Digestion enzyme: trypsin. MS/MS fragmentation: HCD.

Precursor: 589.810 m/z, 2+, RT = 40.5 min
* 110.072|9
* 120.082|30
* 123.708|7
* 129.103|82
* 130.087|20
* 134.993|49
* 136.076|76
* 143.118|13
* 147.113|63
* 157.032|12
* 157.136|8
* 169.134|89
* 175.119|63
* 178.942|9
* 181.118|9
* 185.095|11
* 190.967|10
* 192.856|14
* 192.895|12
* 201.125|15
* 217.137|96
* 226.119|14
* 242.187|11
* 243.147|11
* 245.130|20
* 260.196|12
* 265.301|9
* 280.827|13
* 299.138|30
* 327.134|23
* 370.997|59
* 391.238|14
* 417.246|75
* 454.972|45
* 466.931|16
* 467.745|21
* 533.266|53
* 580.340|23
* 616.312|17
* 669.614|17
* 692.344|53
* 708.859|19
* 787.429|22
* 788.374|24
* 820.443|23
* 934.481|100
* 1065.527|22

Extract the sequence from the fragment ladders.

Precursor neutral mass is 1177.605 Da (m/z 589.810, charge state 2+).

y ions in order from the C-terminus, measured from water plus a proton (19.018):
y1 147.113: +128.095 = K
y2 260.196: +113.083 = L/I
y3 391.238: +131.042 = M
y5 692.344: +301.106 = a gap consistent with D + W
y6 820.443: +128.099 = K
y7 934.481: +114.038 = N
y8 1065.527: +131.046 = M
Step from the final y ion to the whole peptide (MH+): 113.09 = L/I

With a proton (1.007) as the starting point, the b ladder from the N-terminus reads:
b2 245.130: +244.123 = a gap consistent with F + P, or L/I + M
b? 788.374: +543.244 = a gap of unknown composition
From the last b ion up to MH+ less water: 372.23 = a gap of unknown composition

From these steps alone: LMNK<301.106>MLK. L = Leu or Ile.

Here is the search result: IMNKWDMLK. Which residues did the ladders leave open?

The gap of 301.106 is WD, calculated 301.106.
The whole peptide comes to 1177.599 Da, against 1177.605 measured.

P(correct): 0.99
Annotated peaks: 147.11 = y1 +K, 260.20 = y2 +L, 391.24 = y3 +M, 692.34 = y5 +WD, 820.44 = y6 +K, 934.48 = y7 +N, 467.75 = y7^2, 1065.53 = y8 +M, 533.27 = y8^2, 245.13 = b2 +IM, 788.37 = b6, 129.10 = y1-H2O, 130.09 = y1-NH3, 242.19 = y2-H2O, 217.14 = a2